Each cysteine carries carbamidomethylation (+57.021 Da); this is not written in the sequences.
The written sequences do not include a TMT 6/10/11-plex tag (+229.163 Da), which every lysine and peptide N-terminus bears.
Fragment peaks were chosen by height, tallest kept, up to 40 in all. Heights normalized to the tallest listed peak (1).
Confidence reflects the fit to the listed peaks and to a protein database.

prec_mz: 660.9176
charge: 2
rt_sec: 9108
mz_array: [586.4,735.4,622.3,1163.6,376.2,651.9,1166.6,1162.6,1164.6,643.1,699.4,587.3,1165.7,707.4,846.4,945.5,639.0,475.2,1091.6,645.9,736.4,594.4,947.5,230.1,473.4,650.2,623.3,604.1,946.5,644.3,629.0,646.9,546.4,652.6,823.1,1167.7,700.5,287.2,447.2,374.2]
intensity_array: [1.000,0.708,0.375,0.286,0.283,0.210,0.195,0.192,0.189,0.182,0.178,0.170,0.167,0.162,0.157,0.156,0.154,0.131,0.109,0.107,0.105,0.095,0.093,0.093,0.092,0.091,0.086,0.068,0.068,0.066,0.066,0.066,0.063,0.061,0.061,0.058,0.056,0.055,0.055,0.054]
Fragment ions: {"y1 +K": 376.2, "y3 +PL": 586.4, "y4 +L": 699.4, "y5 +F": 846.4, "y6 +T": 947.5, "b1 +G": 287.2, "b2 +S": 374.2, "b3 +T": 475.2, "b4 +F": 622.3, "b5 +L": 735.4, "b7 +PL": 945.5, "a3": 447.2, "a5": 707.4, "parent-H2O++": 651.9, "y3 iso1": 587.3, "b4 iso1": 623.3, "y4 iso1": 700.5, "b5 iso1": 736.4, "b7 iso1": 946.5}
Matches:
1. GSTFLPLK - very strong
Modifications: only the fixed ones
Formula: C57[13C]8H107N11[15N]2O15
Precursor error: -0.9 ppm
Intensity explained: 63%
Backbone bonds with an ion: 6 of 7
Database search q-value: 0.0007
Stretches of unproven order: P6-L7

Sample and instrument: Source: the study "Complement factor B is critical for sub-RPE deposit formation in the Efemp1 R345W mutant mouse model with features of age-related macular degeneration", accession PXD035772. This one is from Mus musculus. Whole eyes minus lens; reduction, alkylation, ethanol-chloroform precipitation, trypsin digestion, TMT11 labelling, pooled, high-pH reversed-phase fractionation into 12 fractions, SPS-MS3 on Orbitrap Fusion Lumos. Proteins were cut into peptides with trypsin. Note that the data were acquired on Orbitrap Fusion Lumos with CID fragmentation. Fragments were measured at unit resolution, so match them within 0.5 m/z.